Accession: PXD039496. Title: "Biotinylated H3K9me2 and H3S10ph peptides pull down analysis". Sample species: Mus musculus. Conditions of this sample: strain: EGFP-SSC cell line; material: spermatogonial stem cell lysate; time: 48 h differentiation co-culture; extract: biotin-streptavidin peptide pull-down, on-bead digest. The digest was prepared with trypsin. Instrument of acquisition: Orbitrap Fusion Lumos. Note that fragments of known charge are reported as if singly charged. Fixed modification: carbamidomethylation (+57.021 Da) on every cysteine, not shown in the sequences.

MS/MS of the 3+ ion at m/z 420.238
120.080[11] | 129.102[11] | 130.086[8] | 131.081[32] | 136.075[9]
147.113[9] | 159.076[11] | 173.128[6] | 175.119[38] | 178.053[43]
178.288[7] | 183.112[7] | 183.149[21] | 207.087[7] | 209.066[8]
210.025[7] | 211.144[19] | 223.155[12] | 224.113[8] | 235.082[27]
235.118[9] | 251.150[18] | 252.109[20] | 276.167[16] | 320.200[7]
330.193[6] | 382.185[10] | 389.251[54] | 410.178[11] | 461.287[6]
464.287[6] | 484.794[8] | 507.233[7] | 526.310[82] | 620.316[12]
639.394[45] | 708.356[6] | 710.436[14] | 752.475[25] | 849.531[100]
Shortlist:
* SANHPLLHLTR 99%
Theoretical neutral mass: 1257.6942 Da
Backbone bonds with an ion: 8 of 10
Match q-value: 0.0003
Annotated peaks:
mz,ion
849.531,y(7)
526.310,y(4)
389.251,y(3)
639.394,y(5)
175.119,y(1)
131.081,a(2)
752.475,y(6)
183.149,PL-CO internal
252.109,NH internal
211.144,PL internal
251.150,LH internal
276.167,y(2)
223.155,LH-CO internal
620.316,b(6)
410.178,b(4)
159.076,b(2)
382.185,a(4)
235.118,HP internal
224.113,NH-CO internal
484.794,y(8)-H2O^2
320.200,y(5)^2
507.233,b(5)
461.287,HPLL internal